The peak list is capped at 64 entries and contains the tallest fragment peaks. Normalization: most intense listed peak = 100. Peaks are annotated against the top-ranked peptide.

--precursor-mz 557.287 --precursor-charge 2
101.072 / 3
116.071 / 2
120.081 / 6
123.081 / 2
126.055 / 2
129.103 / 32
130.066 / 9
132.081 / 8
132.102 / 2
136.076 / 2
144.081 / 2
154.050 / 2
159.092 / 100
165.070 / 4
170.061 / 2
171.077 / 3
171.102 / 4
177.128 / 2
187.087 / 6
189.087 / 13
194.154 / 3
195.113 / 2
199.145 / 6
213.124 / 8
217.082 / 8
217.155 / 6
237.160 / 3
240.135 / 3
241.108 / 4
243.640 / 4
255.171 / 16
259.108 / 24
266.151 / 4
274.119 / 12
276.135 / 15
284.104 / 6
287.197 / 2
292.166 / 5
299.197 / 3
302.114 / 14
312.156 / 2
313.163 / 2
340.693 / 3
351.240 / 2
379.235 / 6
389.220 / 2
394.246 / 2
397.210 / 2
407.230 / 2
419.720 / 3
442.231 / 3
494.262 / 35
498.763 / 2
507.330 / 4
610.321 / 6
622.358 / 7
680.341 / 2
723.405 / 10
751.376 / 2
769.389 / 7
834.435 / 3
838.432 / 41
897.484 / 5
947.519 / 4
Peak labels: y2+ = 276.135, y7+ = 769.389, y8+ = 897.484, b2+ = 217.082, b4+ = 442.231, b6+ = 610.321, b7+ = 723.405, b8+ = 838.432, b8++ = 419.720, y7-H2O+ = 751.376, a2+ = 189.087, PP internal = 195.113, PPA internal = 266.151, DW-CO internal = 274.119, DW internal = 302.114, PPAI internal = 379.235, KPPA internal = 394.246, PAID internal = 397.210, PPAID internal = 494.262, PPAIDW internal = 680.341, imm W = 159.092
Peptide candidates:
1. SEKPPAIDWA - near certain
Mods: none
Molecular formula: C51H76N12O16
Bonds covered: 6 of 9
Order not fixed by the main ion series: S1-E2, P5-A6, W9-A10

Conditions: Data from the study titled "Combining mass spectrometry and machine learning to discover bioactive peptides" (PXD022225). Taxonomy: Mus musculus. No protease was added before measurement. Fragment ions were generated by HCD.